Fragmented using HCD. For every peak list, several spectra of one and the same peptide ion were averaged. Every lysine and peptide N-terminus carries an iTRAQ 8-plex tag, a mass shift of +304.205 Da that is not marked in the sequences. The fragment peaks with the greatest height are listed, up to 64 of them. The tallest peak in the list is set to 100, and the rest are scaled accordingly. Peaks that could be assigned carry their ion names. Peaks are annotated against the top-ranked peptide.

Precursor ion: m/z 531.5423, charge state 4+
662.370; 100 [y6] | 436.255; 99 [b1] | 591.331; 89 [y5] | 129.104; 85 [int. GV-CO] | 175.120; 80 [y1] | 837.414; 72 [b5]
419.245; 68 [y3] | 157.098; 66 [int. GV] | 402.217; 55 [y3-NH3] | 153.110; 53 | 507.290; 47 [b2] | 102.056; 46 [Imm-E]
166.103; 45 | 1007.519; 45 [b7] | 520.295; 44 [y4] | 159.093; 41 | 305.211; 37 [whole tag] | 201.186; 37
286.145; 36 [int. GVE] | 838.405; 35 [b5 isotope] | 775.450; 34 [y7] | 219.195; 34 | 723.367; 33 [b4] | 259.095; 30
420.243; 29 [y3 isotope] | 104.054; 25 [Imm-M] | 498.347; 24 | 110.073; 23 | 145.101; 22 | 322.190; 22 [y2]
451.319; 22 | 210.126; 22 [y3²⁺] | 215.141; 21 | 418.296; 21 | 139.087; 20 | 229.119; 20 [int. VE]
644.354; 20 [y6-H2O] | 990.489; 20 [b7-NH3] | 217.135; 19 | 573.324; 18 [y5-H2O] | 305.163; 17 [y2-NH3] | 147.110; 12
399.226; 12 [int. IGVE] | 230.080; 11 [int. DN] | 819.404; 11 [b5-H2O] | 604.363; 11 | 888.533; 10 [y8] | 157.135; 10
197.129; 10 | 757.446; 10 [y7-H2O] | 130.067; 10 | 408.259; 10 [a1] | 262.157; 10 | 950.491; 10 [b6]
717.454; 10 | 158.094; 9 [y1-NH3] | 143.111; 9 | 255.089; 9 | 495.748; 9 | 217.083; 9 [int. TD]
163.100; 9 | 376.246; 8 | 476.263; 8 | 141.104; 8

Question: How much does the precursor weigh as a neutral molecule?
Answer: 2122.140 Da [(m/z − 1.00728) × 4].

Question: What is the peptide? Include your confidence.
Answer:
1. MATDNIGVELLAATPFR (0.99)

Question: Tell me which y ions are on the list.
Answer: y1, y2, y3, y4, y5, y6, y7 and y8.

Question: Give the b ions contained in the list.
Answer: b1, b2, b4, b5, b6 and b7.

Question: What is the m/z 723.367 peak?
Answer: The signal at m/z 723.367 is annotated b4: the first 4 residues (MATD), charge 1+.